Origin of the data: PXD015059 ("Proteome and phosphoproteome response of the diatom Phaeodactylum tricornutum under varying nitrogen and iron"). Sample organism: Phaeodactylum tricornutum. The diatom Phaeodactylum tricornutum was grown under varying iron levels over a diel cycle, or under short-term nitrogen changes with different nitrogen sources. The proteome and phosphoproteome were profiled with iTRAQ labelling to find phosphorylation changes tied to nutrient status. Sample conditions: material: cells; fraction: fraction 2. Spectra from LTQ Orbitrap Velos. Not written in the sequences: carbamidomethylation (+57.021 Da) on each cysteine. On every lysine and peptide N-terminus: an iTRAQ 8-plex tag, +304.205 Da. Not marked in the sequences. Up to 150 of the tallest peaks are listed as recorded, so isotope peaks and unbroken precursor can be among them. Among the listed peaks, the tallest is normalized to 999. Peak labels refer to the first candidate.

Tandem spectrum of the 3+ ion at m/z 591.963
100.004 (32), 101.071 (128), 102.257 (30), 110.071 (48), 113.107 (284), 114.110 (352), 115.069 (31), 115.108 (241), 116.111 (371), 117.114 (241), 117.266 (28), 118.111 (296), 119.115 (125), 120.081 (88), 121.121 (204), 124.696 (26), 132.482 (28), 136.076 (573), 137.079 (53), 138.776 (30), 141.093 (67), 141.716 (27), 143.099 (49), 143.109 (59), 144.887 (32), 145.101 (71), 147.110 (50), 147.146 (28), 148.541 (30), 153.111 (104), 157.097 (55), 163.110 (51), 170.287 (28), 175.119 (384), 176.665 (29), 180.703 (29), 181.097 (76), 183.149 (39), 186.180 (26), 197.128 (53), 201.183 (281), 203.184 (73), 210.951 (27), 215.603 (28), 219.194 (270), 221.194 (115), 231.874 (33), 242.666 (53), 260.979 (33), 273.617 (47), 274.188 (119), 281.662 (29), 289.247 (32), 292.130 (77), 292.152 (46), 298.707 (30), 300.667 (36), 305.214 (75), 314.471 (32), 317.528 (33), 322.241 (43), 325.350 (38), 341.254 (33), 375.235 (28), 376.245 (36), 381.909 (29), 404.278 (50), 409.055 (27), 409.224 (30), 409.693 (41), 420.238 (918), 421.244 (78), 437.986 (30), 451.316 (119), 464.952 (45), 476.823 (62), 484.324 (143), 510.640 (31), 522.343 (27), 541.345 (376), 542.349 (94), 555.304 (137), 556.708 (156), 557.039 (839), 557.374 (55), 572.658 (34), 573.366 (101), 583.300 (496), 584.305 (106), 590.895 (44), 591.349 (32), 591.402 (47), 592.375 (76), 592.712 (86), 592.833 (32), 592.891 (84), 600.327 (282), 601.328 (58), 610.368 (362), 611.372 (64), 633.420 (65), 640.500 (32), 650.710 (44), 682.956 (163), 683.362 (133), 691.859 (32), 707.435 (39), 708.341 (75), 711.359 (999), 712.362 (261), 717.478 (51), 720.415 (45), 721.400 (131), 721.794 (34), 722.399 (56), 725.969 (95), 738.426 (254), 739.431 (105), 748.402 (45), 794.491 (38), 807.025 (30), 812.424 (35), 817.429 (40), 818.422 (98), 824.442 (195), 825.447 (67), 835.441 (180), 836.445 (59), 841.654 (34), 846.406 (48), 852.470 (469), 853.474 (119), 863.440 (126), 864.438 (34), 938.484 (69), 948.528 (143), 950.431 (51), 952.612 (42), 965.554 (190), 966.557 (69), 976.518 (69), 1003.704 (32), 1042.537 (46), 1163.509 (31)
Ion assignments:
175.119	y1 +R
274.188	y2 +V
484.324	y4 +PL
242.666	y4^2+
541.345	y5 +G
708.341	y6 +S[Phospho]
950.431	y8 +NQ
420.238	b1 +D
583.300	b2 +Y
711.359	b3 +Q
824.442	b4 +L
938.484	b5 +N
610.368	y6-H3PO4
738.426	y7-H3PO4
409.693	y7-H2O^2+
852.470	y8-H3PO4
965.554	y9-H3PO4
555.304	a2
683.362	a3
292.130	internal YQ
101.071	immonium Q
136.076	immonium Y
305.214	whole tag
113.107	reporter
114.110	reporter
115.108	reporter
116.111	reporter
117.114	reporter
118.111	reporter
119.115	reporter
121.121	reporter
137.079	immonium Y isotope
421.244	b1 isotope
542.349	y5 isotope
584.305	b2 isotope
611.372	y6-H3PO4 isotope
712.362	b3 isotope
739.431	y7-H3PO4 isotope
825.447	b4 isotope
853.474	y8-H3PO4 isotope
966.557	y9-H3PO4 isotope
Candidate peptides:
* DYQLNQS[Phospho]GPLVR - 0.99
Chemical formula: C67[13C]7H121N21[15N]O26P; Calculated mass: 1772.8765 Da; Share of listed intensity explained: 58%; Bond coverage: 10 of 11; Precursor neutral mass: 1772.867 Da; Order not fixed by the main ion series: P9-L10